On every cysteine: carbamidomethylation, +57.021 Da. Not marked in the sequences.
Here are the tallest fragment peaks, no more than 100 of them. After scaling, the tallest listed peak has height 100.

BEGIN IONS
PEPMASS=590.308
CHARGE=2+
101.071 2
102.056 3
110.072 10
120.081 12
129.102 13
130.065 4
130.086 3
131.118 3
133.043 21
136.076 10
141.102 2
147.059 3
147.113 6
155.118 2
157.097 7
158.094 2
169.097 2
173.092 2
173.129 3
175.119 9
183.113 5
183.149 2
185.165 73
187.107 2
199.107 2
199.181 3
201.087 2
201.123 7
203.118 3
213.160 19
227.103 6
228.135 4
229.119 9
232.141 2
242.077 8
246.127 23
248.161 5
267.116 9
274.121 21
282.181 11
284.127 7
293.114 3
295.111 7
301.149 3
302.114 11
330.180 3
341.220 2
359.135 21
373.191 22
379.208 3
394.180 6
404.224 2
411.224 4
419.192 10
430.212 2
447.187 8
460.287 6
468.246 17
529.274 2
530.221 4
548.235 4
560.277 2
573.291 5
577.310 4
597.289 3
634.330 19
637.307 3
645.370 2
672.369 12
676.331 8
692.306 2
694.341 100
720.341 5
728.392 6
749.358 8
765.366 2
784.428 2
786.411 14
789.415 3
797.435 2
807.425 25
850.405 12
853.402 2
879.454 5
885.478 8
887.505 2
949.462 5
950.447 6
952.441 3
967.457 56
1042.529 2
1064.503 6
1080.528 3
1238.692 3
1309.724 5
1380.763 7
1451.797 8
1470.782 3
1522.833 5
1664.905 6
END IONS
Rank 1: VICLPEGYTK
Chance of being right: 0.99
Molecular formula: C53H86N12O16S; Matched intensity: 53%; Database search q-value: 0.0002; Protein's organism: Trypanosoma brucei; Measured neutral mass: 1178.601 Da; Order not fixed by the main ion series: V1-I2
Fragment assignments: immonium E = 102.056, y1-18 = 129.102, y1-17 = 130.086, immonium C(cam) = 133.043, immonium Y = 136.076, y1 = 147.113, a2 = 185.165, internal-PE-28 = 199.107, b2 = 213.160, internal-PE = 227.103, internal-IC-28 = 246.127, y2 = 248.161, internal-IC = 274.121, b3 = 373.191, y3 = 411.224, internal-PEGY = 447.187, y4 = 468.246, internal-PEGYT = 548.235, y5 = 597.289, y6-18 = 676.331, y6 = 694.341, y7-18 = 789.415, y7 = 807.425, y8 = 967.457

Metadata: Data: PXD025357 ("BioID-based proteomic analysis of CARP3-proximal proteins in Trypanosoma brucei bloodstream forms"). Sample origin: Trypanosoma brucei. Experimental condition: material: cells; time: bloodstream form. Digested with trypsin. The experiment used Q Exactive as its mass spectrometer. Charge deconvolution was applied to those fragments whose charge was readable.